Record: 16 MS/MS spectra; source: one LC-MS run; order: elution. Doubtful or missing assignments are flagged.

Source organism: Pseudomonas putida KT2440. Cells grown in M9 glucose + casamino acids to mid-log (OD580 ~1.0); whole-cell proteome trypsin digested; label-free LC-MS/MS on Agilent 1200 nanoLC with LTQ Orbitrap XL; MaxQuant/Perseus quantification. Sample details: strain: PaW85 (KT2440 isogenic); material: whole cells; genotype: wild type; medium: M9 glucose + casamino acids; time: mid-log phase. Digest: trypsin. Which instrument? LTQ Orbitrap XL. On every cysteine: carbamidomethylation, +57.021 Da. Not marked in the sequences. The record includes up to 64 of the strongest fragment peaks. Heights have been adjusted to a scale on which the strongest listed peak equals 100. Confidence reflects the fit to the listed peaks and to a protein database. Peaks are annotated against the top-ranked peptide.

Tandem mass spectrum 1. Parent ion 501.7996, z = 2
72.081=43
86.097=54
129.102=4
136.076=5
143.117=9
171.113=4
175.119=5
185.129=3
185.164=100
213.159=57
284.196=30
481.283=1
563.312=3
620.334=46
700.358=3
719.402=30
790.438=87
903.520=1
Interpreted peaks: y1 +R = 175.12, y5 = 563.31, y6 +G = 620.33, y7 +V = 719.40, y8 +A = 790.44, y9 +I = 903.52, b2 +VI = 213.16, b3 +A = 284.20, a2 = 185.16, internal AV-CO = 143.12, internal AV = 171.11, internal IA = 185.13, Imm-V = 72.08, Imm-L/I = 86.10
Call: VIAVGTTSVR (confidence 0.99)

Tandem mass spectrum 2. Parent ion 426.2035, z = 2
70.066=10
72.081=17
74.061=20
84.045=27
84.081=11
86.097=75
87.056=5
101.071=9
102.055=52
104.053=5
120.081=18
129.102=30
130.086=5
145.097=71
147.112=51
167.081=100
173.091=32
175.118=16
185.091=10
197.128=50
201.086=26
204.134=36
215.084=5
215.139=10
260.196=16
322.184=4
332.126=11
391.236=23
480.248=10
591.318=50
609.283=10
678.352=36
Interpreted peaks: y1 +K = 147.11, y2 +L = 260.20, y3 +M = 391.24, y5 +AE = 591.32, b3 +EMA = 332.13, y1-H2O = 129.10, y1-NH3 = 130.09, a1 = 102.06, Imm-E-H2O = 84.05, Imm-K-NH3 = 84.08, Imm-L/I = 86.10, Imm-M = 104.05
Call: EMAEMLK (confidence 0.95)

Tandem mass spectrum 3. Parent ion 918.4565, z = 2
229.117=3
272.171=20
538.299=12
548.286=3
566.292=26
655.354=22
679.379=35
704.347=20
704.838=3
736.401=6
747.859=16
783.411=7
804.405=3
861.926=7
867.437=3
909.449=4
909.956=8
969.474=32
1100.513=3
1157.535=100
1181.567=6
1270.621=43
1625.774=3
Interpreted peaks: y2 +PR = 272.17, y7 = 655.35, y8 +Q = 783.41, y10 +GE = 969.47, y11 +M = 1100.51, y12 +G = 1157.54, y13 +L = 1270.62, y14^2 +H = 704.35, y15^2 +S = 747.86, y16^2 +I = 804.41, b2 +VE = 229.12, b5 +ISH = 566.29, b6 +L = 679.38, b7 +G = 736.40, b8 +M = 867.44, b11 +GEQ = 1181.57, b5-H2O = 548.29, a5 = 538.30, precursor-H2O^2 = 909.45, precursor-NH3^2 = 909.96
Call: VEISHLGMGEQPAGSAPR (confidence 0.99)

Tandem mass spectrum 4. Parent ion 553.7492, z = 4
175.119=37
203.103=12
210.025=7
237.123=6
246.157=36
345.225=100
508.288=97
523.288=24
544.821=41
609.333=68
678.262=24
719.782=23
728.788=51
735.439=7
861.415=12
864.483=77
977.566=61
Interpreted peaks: y1 +R = 175.12, y2 +A = 246.16, y3 +V = 345.23, y4 +Y = 508.29, y5 +T = 609.33, b13^2 = 678.26, b14^2 +T = 728.79, b14-H2O^2 = 719.78
Call: ADAHDMGDADRAETFTYVAR (confidence 0.90)

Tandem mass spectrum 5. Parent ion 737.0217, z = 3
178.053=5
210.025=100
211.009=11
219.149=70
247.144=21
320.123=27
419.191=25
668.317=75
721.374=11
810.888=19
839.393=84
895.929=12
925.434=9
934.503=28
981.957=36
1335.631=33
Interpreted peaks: y8 = 925.43, y12 = 1335.63, y12^2 = 668.32, y15^2 +GVE = 810.89, y16^2 +G = 839.39, y17^2 +I = 895.93, y19^2 +GD = 981.96, b2 +VF = 247.14, b4 +GD = 419.19, a2 = 219.15, internal FGD = 320.12
Call: VFGDIGGVEPNAQGKYESGER (confidence 0.90)

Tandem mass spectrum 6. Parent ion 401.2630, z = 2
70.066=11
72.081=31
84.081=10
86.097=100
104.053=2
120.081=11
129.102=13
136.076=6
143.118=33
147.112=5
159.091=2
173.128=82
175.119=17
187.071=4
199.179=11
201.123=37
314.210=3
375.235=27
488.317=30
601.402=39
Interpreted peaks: y1 +R = 175.12, y3 +IS = 375.24, y4 +I = 488.32, y5 +L = 601.40, b2 +SL = 201.12, b3 +L = 314.21, a2 = 173.13, Imm-L/I = 86.10
Call: SLLIISR (confidence 0.80) / SLLLISR (confidence 0.15)

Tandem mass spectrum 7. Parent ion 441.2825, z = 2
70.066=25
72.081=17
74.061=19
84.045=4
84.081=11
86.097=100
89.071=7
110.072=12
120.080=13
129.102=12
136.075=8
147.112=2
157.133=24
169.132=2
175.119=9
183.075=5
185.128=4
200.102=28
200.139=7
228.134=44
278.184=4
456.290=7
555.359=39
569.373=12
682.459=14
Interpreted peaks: y1 +R = 175.12, y4 +ALP = 456.29, y5 +L = 569.37, y6 +I = 682.46, b2 +AQ = 200.10, b2-NH3 = 183.08, internal LA-CO = 157.13, internal LA = 185.13, Imm-P = 70.07, Imm-Q-NH3 = 84.05, Imm-L/I = 86.10
Call: AQILALPR (confidence 0.98)

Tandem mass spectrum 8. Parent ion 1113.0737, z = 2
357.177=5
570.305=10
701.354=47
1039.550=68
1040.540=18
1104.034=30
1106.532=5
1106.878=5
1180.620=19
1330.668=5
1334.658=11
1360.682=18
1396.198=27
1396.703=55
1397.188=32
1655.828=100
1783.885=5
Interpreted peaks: y7 = 701.35, y10 +PIQ = 1039.55, y12 +YQ = 1330.67, y15 +PVE = 1655.83, y17 +GA = 1783.89, b6 = 570.31, b13 = 1396.70
Call: WLAAGAPVEYQPIQPSAAEAR (confidence 0.90)

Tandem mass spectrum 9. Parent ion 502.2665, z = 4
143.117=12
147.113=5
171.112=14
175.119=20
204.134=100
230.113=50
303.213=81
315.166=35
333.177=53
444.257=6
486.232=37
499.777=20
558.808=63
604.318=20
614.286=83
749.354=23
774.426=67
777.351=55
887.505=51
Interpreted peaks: y1 +R = 175.12, y2 +K = 303.21, y4 +WD = 604.32, y6 +GL = 774.43, y7 +L = 887.51, y7^2 = 444.26, y9^2 +TQ = 558.81, b4 = 486.23, b5 +Q = 614.29, b6 +Y = 777.35, y8-NH3^2 = 499.78, a6 = 749.35, internal LG-CO = 143.12, internal LG = 171.11, internal TQ = 230.11
Call: ERAEQYLTQLGLWDKR (confidence 0.99)

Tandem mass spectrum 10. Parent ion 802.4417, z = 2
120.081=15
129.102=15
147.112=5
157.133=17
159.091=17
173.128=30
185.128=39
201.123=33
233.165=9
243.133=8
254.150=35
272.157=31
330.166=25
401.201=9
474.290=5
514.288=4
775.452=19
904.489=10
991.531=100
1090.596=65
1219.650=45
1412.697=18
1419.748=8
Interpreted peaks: y1 +K = 147.11, y4 +DLV = 474.29, y7 +TSI = 775.45, y8 +E = 904.49, y9 +S = 991.53, y10 +V = 1090.60, y11 +E = 1219.65, y13 +SL = 1419.75, b2 +LA = 185.13, b3 +S = 272.16, b5 +LE = 514.29, y1-H2O = 129.10, b3-H2O = 254.15, a2 = 157.13, internal SL-CO = 173.13, internal SL = 201.12, internal LE = 243.13, internal SLE = 330.17, internal ASLE = 401.20
Call: LASLEVSETSIDLVK (confidence 0.99)

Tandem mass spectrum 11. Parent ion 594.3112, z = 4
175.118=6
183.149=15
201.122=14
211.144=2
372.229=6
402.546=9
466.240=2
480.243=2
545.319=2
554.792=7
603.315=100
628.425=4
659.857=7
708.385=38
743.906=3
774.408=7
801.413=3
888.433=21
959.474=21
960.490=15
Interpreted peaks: y1 +R = 175.12, y5 = 628.43, y6^2 +D = 372.23, y9^2 +SYD = 554.79, y10^2 +P = 603.32, y10^3 = 402.55, y11^2 +L = 659.86, y12^2 +P = 708.39, y13^2 +A = 743.91, y14^2 +D = 801.41, b4 = 545.32, b7 +PMD = 888.43, b8 +A = 959.47, b8^2 = 480.24, internal LP-CO = 183.15, internal LP = 211.14
Call: FQRLPMDAPLPSYDDALLRR (confidence 0.99)

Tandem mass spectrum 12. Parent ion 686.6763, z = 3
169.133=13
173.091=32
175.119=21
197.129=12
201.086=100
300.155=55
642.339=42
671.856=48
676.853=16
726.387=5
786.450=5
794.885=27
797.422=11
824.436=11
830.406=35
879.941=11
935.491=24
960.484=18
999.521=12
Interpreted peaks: y9 = 935.49, y14^2 = 794.89, y15^2 +A = 830.41, y16^2 +V = 879.94, b2 +AE = 201.09, b3 +V = 300.16, a2 = 173.09
Call: AEVVAYDDFIQFKGEAGAK (confidence 0.90)

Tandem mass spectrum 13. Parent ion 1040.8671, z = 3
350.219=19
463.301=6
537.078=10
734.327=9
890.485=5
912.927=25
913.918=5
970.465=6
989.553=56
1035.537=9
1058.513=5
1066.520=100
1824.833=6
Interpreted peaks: y6 = 734.33, y17 = 1824.83, y17^2 = 912.93, y20^2 +PPI = 1066.52, b3 +VLH = 350.22, b4 +L = 463.30, b8 = 890.49, b9 +V = 989.55
Call: VLHLQNQGVPPIPAMNGAAHDLIAEQCAR (confidence 0.60)

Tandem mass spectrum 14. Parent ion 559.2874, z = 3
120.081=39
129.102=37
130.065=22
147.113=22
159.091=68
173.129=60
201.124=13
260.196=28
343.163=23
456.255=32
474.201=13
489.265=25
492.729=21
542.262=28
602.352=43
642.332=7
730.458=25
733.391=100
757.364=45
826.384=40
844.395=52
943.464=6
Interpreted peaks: y1 +K = 147.11, y2 +L = 260.20, y4 +ND = 489.27, y5 +I = 602.35, y6 +M = 733.39, b4 = 456.26, b5 +W = 642.33, b6 +D = 757.36, b7 +S = 844.40, b8 +V = 943.46, y1-H2O = 129.10, b7-H2O = 826.38, internal IND = 343.16, internal MIND = 474.20, Imm-W = 159.09
Call: ARDLWDSVMINDLK (confidence 0.99)

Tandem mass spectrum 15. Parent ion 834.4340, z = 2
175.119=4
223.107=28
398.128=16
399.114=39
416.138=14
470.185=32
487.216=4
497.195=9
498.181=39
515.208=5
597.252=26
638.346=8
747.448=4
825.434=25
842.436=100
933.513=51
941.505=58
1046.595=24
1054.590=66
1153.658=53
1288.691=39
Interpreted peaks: y6 = 638.35, y8 +GF = 842.44, y9 +V = 941.51, y10 +L = 1054.59, y11 +V = 1153.66, b4 = 416.14, b5 +V = 515.21, b4-H2O = 398.13, b4-NH3 = 399.11, b5-H2O = 497.20, b5-NH3 = 498.18, b6-NH3 = 597.25, a5 = 487.22, precursor-H2O^2 = 825.43
Call: QGDDVVLVGFGTFSVK (confidence 0.90)

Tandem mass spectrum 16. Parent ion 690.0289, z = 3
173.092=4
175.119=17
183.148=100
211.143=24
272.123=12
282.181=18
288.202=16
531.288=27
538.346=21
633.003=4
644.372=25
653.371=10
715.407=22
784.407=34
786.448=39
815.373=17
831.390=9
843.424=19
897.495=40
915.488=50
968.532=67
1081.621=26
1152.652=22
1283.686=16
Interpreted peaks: y1 +R = 175.12, y2 +L = 288.20, y4 +HL = 538.35, y5 +D = 653.37, y6 +M = 784.41, y7 +L = 897.50, y8 +A = 968.53, y9 +I = 1081.62, y10 +A = 1152.65, y11 +M = 1283.69, y15^2 = 843.42, b2 +AT = 173.09, internal PI-CO = 183.15, internal PI = 211.14, internal AEA = 272.12, internal PIA = 282.18
Call: ATPIAEAMMAIALMDHLLR (confidence 0.99)